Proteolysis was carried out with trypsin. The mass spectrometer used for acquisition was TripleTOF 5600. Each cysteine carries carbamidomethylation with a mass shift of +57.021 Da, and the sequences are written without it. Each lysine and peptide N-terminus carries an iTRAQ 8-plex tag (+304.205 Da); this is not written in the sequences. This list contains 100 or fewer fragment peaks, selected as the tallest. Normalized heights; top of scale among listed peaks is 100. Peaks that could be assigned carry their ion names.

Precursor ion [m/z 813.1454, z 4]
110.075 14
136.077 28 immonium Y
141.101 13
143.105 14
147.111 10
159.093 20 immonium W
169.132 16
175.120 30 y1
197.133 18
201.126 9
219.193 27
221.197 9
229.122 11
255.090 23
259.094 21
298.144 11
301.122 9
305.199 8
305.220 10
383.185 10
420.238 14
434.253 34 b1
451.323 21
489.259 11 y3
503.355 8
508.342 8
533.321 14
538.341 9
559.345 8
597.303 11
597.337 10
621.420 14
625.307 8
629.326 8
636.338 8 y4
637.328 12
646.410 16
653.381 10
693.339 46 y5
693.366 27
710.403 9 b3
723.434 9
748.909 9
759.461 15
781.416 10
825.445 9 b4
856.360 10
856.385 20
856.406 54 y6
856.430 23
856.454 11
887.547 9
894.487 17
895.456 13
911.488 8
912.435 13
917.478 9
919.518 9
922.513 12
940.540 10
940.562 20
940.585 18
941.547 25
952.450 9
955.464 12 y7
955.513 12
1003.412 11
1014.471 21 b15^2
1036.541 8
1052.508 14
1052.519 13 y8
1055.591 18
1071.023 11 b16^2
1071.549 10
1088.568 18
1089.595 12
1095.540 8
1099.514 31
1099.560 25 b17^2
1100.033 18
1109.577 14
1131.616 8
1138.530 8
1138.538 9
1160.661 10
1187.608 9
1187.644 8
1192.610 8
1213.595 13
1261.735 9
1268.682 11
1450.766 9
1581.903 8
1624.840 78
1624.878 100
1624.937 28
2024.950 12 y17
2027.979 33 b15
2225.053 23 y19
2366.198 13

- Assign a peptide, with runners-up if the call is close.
  EYLDSISLTDREEGDLGPVYGFQWR (confidence 99%)

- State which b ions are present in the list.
  b1, b3, b4, b15, b16 and b17.